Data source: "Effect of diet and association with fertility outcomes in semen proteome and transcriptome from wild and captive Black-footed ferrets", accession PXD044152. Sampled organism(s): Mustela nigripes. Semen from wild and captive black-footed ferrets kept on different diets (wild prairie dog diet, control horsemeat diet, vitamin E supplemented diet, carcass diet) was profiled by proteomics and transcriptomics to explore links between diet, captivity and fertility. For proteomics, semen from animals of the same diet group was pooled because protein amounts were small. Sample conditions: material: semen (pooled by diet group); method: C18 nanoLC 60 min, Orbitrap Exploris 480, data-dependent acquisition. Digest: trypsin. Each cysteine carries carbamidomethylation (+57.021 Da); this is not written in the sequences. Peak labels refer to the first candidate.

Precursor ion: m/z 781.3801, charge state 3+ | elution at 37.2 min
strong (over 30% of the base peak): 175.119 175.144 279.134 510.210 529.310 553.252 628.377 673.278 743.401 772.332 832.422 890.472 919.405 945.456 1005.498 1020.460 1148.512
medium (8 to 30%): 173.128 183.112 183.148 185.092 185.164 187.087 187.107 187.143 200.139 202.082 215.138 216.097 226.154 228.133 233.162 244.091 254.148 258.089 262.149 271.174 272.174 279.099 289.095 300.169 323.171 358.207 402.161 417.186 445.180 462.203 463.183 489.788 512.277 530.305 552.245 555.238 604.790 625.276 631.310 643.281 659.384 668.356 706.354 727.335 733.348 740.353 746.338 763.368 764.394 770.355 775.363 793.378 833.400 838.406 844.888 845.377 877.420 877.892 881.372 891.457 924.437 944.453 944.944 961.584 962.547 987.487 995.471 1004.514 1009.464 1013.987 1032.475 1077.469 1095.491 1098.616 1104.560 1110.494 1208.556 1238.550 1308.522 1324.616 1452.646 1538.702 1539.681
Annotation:
m/z 1005.498: y9
m/z 529.310: y5
m/z 628.377: y6
m/z 175.119: y1
m/z 743.401: y7
m/z 890.472: y8
m/z 832.422: b7
m/z 1238.550: b10
m/z 1110.494: b9
m/z 733.348: b6
m/z 262.149: y2
m/z 995.471: b8
m/z 1104.560: y10
m/z 1032.475: b18-NH3 2+
m/z 1452.646: b12
m/z 987.487: y9-H2O
m/z 775.363: parent-H2O 3+
m/z 512.277: y5-NH3
m/z 358.207: b3
m/z 228.133: b4 2+
m/z 944.453: y16 2+
Plausible peptides:
- KTQPYDVYDQVDFDVPIGSR	99%
Mods: none | Formula: C105H156N26O35 | Calculated mass: 2341.1226 Da | Explained intensity: 27% | Bonds covered: 14 of 19 | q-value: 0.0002 | Precursor neutral mass: 2341.118 Da